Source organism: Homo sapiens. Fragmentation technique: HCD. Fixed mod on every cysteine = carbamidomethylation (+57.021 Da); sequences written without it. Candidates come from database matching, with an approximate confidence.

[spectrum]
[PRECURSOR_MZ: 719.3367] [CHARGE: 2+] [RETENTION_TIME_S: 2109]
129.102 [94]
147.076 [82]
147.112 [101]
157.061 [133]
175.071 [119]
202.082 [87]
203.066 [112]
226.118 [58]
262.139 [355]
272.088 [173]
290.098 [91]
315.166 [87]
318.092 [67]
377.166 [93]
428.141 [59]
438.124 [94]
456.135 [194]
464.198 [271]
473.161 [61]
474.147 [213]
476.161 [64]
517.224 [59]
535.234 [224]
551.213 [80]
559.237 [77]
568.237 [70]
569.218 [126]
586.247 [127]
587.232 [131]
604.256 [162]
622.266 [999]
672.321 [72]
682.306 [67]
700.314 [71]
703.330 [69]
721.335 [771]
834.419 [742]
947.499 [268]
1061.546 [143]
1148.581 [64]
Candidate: SSDSNLLVSASDDK
Estimated confidence: 99%
Alternative assignments: n/a
Modified residues: none
Formula: C57H96N16O27
Theoretical neutral mass: 1436.6631 Da
Error: -2.9 ppm
Intensity explained: 86%
Cleavages seen: 12 of 13
Species: Homo sapiens
Order not shown by the fragments: none
Marked peaks:
129.102	y1-H2O
147.076	a2
147.112	y1
157.061	b2-H2O
175.071	b2
202.082	internal SN
203.066	internal SD
262.139	y2
272.088	b3-H2O
290.098	b3
315.166	internal SNL
318.092	internal SDD
377.166	y3
464.198	y4
473.161	b5-H2O
474.147	b5-NH3
517.224	y5-H2O
535.234	y5
586.247	b6-H2O
587.232	b6-NH3
604.256	b6
622.266	y6
700.314	b7-NH3
703.330	y7-H2O
721.335	y7
834.419	y8
947.499	y9
1061.546	y10
1148.581	y11